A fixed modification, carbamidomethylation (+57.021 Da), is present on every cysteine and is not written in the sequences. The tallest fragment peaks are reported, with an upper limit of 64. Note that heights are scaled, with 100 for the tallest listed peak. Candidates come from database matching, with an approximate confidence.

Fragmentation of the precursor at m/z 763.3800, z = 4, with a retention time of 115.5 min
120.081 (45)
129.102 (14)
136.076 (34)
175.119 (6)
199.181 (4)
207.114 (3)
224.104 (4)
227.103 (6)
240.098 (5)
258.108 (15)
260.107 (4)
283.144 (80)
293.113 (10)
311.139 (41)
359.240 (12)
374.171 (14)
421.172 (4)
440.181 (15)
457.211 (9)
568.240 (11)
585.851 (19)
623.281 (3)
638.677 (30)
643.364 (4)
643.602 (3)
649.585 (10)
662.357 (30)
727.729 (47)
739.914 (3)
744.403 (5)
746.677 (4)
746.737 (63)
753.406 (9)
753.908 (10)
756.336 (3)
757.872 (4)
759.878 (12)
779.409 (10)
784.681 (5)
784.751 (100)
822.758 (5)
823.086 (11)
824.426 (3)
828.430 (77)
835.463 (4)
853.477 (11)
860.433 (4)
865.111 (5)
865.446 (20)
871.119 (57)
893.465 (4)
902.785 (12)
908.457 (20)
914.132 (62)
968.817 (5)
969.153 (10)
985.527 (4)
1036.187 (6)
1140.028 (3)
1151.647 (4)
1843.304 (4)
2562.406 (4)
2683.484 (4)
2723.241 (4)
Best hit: FYEQMNGPVAGASRQEN[Deamidated]GASVILRDIAR
Posterior probability: 85%
Mods: deamidation on N17 | Monoisotopic mass: 3049.5040 Da | Mass error: -4.3 ppm | Explained intensity: 73% | Cleavages seen: 12 of 27 | Source protein: Elongation factor 1-delta (EEF1D, P29692) | Location: 25-52 | Organism: Homo sapiens | Order taken from the database: F1-Y2, P8-V9, G11-E16, G18-D25, I26-A27
Explained peaks: 784.751 y23+++ | 283.144 a2+ | 828.430 y24+++ | 746.737 y22+++ | 914.132 y26+++ | 871.119 y25+++ | 727.729 y21+++ | 120.081 immonium F | 311.139 b2+ | 136.076 immonium Y | 638.677 y18+++ | 662.357 y19+++ | 585.851 y11++ | 440.181 b3+ | 258.108 internal-EQ | 359.240 y3+ | 568.240 b4+ | 293.113 internal-YE | 175.119 y1+ | 240.098 internal-EQ-H2O | 421.172 internal-YEQ | 643.364 y12++ | 260.107 internal-QM

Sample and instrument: Species of origin: Homo sapiens. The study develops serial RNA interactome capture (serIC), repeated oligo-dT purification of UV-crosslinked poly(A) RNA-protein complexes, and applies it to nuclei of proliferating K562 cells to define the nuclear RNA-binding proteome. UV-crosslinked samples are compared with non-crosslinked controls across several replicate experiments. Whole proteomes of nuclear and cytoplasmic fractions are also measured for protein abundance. Recorded for this sample: strain: K562; material: cytoplasmic fraction; extract: total protein; method: nanoLC-MS/MS Q Exactive Plus, data-dependent; fraction: unfractionated. Proteolysis was carried out with trypsin. Which fragmentation method? HCD.